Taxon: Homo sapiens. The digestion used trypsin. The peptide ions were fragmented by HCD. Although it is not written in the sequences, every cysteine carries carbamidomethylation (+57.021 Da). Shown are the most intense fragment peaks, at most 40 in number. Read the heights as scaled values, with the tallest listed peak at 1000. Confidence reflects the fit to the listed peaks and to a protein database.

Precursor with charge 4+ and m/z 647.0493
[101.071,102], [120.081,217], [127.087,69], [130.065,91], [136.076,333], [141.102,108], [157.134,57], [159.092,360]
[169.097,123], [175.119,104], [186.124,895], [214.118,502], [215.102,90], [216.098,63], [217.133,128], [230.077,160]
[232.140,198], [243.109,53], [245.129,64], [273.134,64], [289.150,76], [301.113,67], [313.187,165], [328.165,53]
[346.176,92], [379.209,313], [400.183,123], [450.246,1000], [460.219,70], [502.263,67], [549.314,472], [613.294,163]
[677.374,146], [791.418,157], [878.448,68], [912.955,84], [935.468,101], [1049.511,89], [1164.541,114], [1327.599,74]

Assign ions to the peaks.
Imm-Q = 101.07 | Imm-F = 120.08 | Imm-Y = 136.08 | Imm-W = 159.09 | y1 = 175.12 | a2 = 186.12 | b2 = 214.12 | internal-VD = 215.10 | internal-TN = 216.10 | internal-PF-CO = 217.13 | internal-DN = 230.08 | y2 = 232.14 | internal-NQ = 243.11 | internal-PF = 245.13 | internal-DGQ = 301.11 | b3 = 313.19 | internal-PFT-H2O = 328.17 | internal-PFT = 346.18 | y3 = 379.21 | internal-VDGQ = 400.18 | y4 = 450.25 | internal-PFTN = 460.22 | y5 = 549.31 | b6 = 613.29 | y6 = 677.37 | y7 = 791.42 | y8 = 878.45 | y9 = 935.47 | y10 = 1049.51 | y11 = 1164.54 | y12 = 1327.60

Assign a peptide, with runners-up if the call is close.
NVVDGQPFTNWYDNGSNQVAFGR
How sure: 99%

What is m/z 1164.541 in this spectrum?
The peak at m/z 1164.541 is the ion y11, which here means the last 11 residues (DNGSNQVAFGR), charge 1+.

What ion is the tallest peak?
At m/z 450.246 the ion is y4, which denotes the last 4 residues (AFGR), charge 1+.

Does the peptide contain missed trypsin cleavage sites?
Missed cleavages: none.